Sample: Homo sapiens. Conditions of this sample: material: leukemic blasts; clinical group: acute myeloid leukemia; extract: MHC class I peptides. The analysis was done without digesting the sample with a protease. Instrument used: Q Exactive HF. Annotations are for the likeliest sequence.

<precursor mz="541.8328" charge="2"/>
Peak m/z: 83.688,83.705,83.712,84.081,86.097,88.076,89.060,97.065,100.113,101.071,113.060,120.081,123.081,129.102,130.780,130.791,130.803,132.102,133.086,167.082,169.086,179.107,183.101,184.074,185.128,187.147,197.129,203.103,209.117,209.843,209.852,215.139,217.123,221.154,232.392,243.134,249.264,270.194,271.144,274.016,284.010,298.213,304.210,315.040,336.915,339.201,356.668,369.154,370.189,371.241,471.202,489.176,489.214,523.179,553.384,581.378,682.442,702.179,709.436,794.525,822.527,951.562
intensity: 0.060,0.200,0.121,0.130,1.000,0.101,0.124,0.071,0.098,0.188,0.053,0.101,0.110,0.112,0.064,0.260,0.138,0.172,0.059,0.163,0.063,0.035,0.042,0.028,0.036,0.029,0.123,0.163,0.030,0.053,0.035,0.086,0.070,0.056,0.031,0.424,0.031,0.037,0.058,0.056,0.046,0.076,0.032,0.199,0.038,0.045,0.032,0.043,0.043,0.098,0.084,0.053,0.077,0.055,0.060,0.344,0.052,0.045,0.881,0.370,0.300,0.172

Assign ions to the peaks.
132.10 y1
270.19 b2
371.24 b3
581.38 b5
709.44 b6
822.53 b7
951.56 b8
243.13 y2-H2O
553.38 a5
794.53 a7
197.13 int(LT-H2O)
215.14 int(LT)
339.20 int(PLQ)
86.10 imm. L/I
101.07 imm. Q

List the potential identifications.
RLTPLQLEI - very high

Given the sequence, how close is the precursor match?
Computed m/z 541.8320, giving +1.4 ppm error.

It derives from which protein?
Cell cycle and apoptosis regulator protein 2 (CCAR2, Q8N163), residues 895 to 903.